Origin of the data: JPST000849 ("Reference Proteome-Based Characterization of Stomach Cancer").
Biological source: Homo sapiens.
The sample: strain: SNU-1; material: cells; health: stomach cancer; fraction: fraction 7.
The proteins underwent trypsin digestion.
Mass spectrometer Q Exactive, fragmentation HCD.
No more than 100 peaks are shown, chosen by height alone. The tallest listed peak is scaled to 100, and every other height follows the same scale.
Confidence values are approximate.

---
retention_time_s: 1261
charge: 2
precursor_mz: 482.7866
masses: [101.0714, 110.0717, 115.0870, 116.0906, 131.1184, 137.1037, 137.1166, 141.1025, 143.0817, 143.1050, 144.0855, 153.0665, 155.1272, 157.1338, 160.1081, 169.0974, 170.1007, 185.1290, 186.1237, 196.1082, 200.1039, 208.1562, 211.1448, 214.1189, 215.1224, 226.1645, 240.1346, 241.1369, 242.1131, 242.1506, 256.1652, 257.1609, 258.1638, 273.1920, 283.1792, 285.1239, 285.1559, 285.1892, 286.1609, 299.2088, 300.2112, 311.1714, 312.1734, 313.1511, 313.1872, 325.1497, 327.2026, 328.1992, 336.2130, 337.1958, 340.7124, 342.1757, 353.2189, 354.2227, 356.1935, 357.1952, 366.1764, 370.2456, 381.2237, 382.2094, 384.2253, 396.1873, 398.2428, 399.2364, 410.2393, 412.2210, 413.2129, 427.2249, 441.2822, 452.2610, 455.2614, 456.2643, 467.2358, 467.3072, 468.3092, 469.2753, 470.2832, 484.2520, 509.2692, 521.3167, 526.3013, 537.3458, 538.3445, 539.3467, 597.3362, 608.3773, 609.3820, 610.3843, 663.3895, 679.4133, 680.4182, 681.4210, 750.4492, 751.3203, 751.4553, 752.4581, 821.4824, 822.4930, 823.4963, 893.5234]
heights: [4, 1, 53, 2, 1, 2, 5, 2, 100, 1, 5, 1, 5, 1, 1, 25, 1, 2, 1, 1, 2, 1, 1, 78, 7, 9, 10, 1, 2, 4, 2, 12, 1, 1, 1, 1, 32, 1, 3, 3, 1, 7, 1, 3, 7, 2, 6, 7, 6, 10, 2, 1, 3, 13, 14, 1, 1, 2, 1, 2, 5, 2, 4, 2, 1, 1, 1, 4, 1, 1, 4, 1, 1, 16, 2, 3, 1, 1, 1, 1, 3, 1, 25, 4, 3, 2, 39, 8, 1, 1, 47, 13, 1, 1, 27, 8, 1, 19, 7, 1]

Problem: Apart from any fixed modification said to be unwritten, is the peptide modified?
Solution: Yes, the following: a heavy SILAC label on K11.

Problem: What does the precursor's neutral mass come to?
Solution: Neutral mass = 2 × (m/z − 1.00728) = 963.559 Da.

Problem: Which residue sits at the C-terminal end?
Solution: K, that is, lysine.

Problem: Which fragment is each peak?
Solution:
  155.1272 y1
  226.1645 y2
  354.2227 y3
  467.3072 y4
  538.3445 y5
  609.3820 y6
  680.4182 y7
  340.7124 y7++
  751.4553 y8
  822.4930 y9
  893.5234 y10
  143.0817 b2
  214.1189 b3
  285.1559 b4
  356.1935 b5
  137.1166 y1-H2O
  336.2130 y3-H2O
  337.1958 y3-NH3
  521.3167 y5-NH3
  663.3895 y7-NH3
  196.1082 b3-H2O
  115.0870 a2
  186.1237 a3
  257.1609 a4
  328.1992 a5
  157.1338 AL-CO internal
  185.1290 AL internal
  200.1039 QA internal
  242.1506 LQ internal
  256.1652 AAL internal
  313.1872 ALQ internal
  327.2026 AAAL internal
  384.2253 AALQ internal
  101.0714 imm(Q)
  116.0906 a2 13C
  144.0855 b2 13C
  215.1224 b3 13C
  258.1638 a4 13C
  286.1609 b4 13C
  357.1952 b5 13C
  468.3092 y4 13C
  539.3467 y5 13C
  610.3843 y6 13C
  681.4210 y7 13C
  752.4581 y8 13C
  823.4963 y9 13C

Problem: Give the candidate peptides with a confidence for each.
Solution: AAAAAAALQAK[+8.0142] (0.99)

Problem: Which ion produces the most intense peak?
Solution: The identity of the m/z 143.0817 peak is b2: the first 2 residues (AA), charge 1+.

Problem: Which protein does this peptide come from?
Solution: Large ribosomal subunit protein uL4 (RPL4, P36578), residues 354 to 364.

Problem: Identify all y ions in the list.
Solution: y1, y2, y3, y4, y5, y6, y7, y8, y9 and y10.